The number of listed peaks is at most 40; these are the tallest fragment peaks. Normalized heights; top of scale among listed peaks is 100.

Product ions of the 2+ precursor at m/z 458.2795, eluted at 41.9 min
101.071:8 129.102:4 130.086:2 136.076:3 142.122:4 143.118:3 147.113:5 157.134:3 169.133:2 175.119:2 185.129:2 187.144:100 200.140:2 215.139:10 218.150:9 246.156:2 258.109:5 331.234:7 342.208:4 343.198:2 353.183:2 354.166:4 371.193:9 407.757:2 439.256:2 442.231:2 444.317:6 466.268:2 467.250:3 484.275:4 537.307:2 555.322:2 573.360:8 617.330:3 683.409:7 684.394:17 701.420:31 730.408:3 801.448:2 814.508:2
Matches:
1) TIQELLAK (confidence 0.99)
Modifications: none; Theoretical neutral mass: 914.5437 Da; Mass error: +0.8 ppm; Intensity explained: 86%; Protein match: Inter-alpha-trypsin inhibitor heavy chain H1 (ITIH1, P19827); Position in protein: 570-577; Measured neutral mass: 914.544 Da; Cleavage: one end was not made by the enzyme
Fragment assignments: 101.071: immonium Q; 129.102: y1-H2O; 130.086: y1-NH3; 147.113: y1; 157.134: LA-CO internal; 185.129: LA internal; 187.144: a2; 200.140: y2-H2O; 215.139: b2; 218.150: y2; 258.109: QE internal; 331.234: y3; 342.208: y6-H2O^2+; 343.198: b3; 353.183: IQE-H2O internal; 371.193: IQE internal; 407.757: y7^2+; 444.317: y4; 484.275: IQEL internal; 573.360: y5; 683.409: y6-H2O; 684.394: y6-NH3; 701.420: y6; 814.508: y7

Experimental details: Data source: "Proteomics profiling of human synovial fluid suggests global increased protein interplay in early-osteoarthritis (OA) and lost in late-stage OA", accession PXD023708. Species: Homo sapiens. Experimental condition: material: synovial fluid; clinical group: knee osteoarthritis. The sample was digested using trypsin. Recorded with HCD fragmentation (instrument: Q Exactive HF-X).